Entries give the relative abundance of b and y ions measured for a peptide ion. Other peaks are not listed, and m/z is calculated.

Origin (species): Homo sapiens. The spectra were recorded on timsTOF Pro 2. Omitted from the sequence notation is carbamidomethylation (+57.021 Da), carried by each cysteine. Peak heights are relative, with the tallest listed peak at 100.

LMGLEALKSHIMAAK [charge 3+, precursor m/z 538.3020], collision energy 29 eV
245.132 79 b2
302.153 100 b3
415.237 28 b4
420.228 51 y4
443.252 41 y8 2+
499.794 48 y9 2+
533.312 84 y5
535.313 29 y10 2+
599.834 54 y11 2+
670.370 59 y6
684.887 74 y13 2+
750.407 35 y14 2+
757.403 13 y7
885.497 14 y8
998.582 15 y9
1069.619 58 y10

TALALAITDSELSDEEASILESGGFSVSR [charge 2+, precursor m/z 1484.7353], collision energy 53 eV
541.334 54 b6
652.341 90 y6
709.363 100 y7
796.395 50 y8
925.437 60 y9
957.525 67 b10
1199.652 21 b12
1238.638 21 y12

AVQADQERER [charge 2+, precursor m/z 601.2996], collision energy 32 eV
299.171 81 b3
370.208 70 b4
460.263 100 y3
485.235 36 b5
832.391 67 y6
898.438 19 b8
1027.480 62 b9
1031.486 19 y8